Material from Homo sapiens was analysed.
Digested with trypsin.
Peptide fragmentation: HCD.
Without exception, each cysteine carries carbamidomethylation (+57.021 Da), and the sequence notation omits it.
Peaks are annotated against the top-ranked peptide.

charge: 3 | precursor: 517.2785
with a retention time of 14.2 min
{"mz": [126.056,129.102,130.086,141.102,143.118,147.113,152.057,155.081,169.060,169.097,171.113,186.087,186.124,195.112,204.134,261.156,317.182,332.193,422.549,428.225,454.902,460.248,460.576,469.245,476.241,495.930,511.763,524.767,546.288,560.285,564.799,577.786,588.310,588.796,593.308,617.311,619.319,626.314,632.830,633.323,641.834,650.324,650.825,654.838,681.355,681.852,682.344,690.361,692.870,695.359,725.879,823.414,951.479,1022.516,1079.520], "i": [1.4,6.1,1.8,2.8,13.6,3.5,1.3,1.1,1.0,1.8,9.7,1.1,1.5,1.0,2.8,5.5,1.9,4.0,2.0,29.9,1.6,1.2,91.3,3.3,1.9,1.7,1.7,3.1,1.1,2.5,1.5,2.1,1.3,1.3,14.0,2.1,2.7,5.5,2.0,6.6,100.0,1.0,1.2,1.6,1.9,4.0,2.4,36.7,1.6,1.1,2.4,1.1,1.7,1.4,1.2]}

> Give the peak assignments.
147.113 [y1 +K]; 204.134 [y2 +G]; 261.156 [y3 +G]; 332.193 [y4 +A]; 460.248 [y5 +Q]; 588.310 [y6 +Q]; 564.799 [y11++]; 593.308 [y12++ +G]; 641.834 [y13++ +P]; 428.225 [y13+++]; 690.361 [y14++ +P]; 460.576 [y14+++]; 725.879 [y15++ +A]; 171.113 [b2 +VA]; 129.102 [y1-H2O]; 130.086 [y1-NH3]; 186.124 [y2-H2O]; 633.323 [y13-NH3++]; 681.852 [y14-NH3++]; 143.118 [a2]; 141.102 [internal AP-CO]; 155.081 [internal PG]; 169.097 [internal AP]; 186.087 [internal QG]; 195.112 [internal PP]

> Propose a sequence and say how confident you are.
VAPPGARQGQQQAGGK
Assignment confidence: very strong